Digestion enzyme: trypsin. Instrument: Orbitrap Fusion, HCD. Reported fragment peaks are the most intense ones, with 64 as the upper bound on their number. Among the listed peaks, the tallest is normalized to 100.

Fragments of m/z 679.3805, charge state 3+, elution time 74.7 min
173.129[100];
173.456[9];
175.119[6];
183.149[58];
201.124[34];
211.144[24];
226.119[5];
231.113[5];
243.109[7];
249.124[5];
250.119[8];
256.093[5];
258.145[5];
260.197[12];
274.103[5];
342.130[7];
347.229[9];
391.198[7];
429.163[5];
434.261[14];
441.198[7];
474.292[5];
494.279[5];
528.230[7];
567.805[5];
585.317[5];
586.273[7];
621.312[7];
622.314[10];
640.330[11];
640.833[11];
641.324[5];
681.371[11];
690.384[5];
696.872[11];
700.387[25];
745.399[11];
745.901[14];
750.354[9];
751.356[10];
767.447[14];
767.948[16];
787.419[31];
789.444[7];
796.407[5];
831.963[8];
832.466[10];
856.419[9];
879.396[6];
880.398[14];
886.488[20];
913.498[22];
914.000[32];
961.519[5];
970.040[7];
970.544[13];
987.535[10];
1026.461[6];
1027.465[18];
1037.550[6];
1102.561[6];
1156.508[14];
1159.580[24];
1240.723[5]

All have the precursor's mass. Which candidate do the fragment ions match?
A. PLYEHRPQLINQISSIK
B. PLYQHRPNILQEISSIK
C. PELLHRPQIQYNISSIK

A fits best.

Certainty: firm
Explained peaks:
260.20,y2
347.23,y3
434.26,y4
789.44,y7
1240.72,y11
767.45,y13²⁺
831.96,y14²⁺
913.50,y15²⁺
970.04,y16²⁺
211.14,b2
796.41,b6
567.81,b9²⁺
681.37,b11²⁺
745.40,b12²⁺
961.52,y16-NH3²⁺
183.15,a2
586.27,internal YEHR
745.90,b12²⁺ M+1
767.95,y13²⁺ M+1
832.47,y14²⁺ M+1
914.00,y15²⁺ M+1
970.54,y16²⁺ M+1